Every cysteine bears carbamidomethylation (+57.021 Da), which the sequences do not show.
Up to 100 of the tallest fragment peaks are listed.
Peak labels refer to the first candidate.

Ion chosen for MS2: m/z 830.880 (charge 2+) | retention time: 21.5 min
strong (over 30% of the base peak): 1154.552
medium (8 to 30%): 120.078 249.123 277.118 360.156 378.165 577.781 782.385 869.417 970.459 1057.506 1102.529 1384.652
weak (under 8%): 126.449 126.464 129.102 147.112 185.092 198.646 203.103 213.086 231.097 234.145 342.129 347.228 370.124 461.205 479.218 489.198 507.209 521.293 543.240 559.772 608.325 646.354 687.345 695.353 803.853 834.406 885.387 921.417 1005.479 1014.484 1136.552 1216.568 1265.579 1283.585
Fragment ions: 147.11 [y1 +K], 234.15 [y2 +S], 347.23 [y3 +L], 521.29 [y5 +SS], 608.33 [y6 +S], 695.35 [y7 +S], 782.39 [y8 +S], 869.42 [y9 +S], 970.46 [y10 +T], 1057.51 [y11 +S], 1154.55 [y12 +P], 577.78 [y12(2+)], 1283.59 [y13 +E], 1384.65 [y14 +T], 277.12 [b2 +FE], 378.17 [b3 +T], 507.21 [b4 +E], 129.10 [y1-H2O], 1136.55 [y12-H2O], 1265.58 [y13-H2O], 360.16 [b3-H2O], 489.20 [b4-H2O], 249.12 [a2], 185.09 [int(PS)], 203.10 [int(ET-CO)], 213.09 [int(ET-H2O)], 231.10 [int(ET)], 120.08 [Imm-F]
Likeliest peptide: FETEPSTSSSSSSLSK (99%)
Modified residues: none
Elemental formula: C68H109N17O31
Calculated monoisotopic mass: 1659.7475 Da
Intensity explained: 88%
Bond coverage: 13 of 15
Taxon: Sordaria macrospora
Stretches of unproven order: F1-E2

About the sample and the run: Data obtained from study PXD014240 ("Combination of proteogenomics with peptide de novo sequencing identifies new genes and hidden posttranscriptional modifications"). Sampled organism(s): Sordaria macrospora. Conditions of this sample: strain: R19027 (wild type); genotype: wild type; genome: PRJNA391581; material: mycelium; time: 7 days; medium: BMM liquid medium; method: trypsin digestion, pH 8. Protease for the digest: trypsin.